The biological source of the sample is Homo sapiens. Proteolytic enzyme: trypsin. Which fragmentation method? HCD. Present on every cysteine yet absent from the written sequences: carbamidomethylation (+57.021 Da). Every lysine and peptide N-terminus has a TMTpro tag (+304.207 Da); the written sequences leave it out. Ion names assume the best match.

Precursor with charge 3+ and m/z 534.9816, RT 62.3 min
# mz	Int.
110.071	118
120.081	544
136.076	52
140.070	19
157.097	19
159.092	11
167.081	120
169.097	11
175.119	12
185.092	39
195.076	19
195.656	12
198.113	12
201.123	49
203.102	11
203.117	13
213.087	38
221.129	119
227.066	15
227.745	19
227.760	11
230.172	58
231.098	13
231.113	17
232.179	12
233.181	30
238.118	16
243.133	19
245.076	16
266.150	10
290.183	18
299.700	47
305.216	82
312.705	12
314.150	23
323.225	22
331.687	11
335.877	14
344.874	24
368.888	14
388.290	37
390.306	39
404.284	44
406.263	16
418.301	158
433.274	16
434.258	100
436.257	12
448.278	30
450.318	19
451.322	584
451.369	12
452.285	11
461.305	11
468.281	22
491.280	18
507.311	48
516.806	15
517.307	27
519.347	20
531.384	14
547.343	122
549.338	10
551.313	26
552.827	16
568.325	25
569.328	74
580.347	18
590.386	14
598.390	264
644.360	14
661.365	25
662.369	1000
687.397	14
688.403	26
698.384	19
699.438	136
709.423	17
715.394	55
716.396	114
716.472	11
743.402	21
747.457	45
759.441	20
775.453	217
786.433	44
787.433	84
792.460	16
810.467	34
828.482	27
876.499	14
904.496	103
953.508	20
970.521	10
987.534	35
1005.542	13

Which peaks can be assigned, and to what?
451.322 [y1+] | 598.390 [y2+] | 299.700 [y2++] | 699.438 [y3+] | 828.482 [y4+] | 418.301 [b1+] | 547.343 [b2+] | 662.369 [b3+] | 775.453 [b4+] | 904.496 [b5+] | 1005.542 [b6+] | 810.467 [y4-H2O+] | 644.360 [b3-H2O+] | 987.534 [b6-H2O+] | 390.306 [a1+] | 519.347 [a2+] | 747.457 [a4+] | 876.499 [a5+] | 203.102 [internal-ET-CO] | 213.087 [internal-ET-H2O] | 227.066 [internal-ED-H2O] | 231.098 [internal-ET] | 243.133 [internal-IE] | 245.076 [internal-ED] | 120.081 [F immonium] | 305.216 [whole tag]

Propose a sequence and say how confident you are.
IEDIETFK
ID confidence: almost certain, 99%

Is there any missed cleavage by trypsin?
No missed sites.

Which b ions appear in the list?
b1, b2, b3, b4, b5 and b6.

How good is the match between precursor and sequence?
The calculated value is m/z 534.9793, and the resulting error is +4.2 ppm.